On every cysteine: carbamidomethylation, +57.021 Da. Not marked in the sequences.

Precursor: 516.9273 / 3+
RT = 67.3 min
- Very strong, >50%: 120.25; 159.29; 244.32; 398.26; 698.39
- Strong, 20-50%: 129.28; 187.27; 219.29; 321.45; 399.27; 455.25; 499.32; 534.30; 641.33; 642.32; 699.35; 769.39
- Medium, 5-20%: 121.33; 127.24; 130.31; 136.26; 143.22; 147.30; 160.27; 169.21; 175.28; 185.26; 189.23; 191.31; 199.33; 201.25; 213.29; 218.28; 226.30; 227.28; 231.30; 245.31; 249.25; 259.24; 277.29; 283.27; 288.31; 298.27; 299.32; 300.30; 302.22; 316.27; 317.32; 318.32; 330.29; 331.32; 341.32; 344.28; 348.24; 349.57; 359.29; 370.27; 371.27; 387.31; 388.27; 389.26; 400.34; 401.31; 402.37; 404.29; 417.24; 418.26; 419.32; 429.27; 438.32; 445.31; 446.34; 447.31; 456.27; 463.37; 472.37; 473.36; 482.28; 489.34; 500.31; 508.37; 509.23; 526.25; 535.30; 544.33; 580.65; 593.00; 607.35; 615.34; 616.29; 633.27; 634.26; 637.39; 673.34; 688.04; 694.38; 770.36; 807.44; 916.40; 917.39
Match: SVEFAVFAGPANDPK (firm, 99%)
Modifications: none | Formula: C71H105N17O22 | Calculated monoisotopic mass: 1547.7620 Da | Backbone bonds with an ion: 12 of 14 | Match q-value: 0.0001
Ion assignments:
ion	m/z
Imm-F	120.25
y1	147.30
a2	159.29
b2	187.27
y2	244.32
a3	288.31
b3	316.27
y3	359.29
y4	473.36
y10^2	508.37
b5	534.30
b5 M+1	535.30
y5	544.33
b6-H2O	615.34
b6	633.27
y6	641.33
y6 M+1	642.32
y7	698.39
y7 M+1	699.35
y8	769.39
y8 M+1	770.36
y9	916.40

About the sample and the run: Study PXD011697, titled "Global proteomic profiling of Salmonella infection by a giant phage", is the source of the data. Recorded for this sample: organism: Salmonella enterica serovar Typhimurium; material: cells; medium: M9CA medium with glucose. Digestion enzyme: trypsin. Acquired on Orbitrap Fusion Lumos. Fragments were measured at unit resolution, so match them within 0.5 m/z.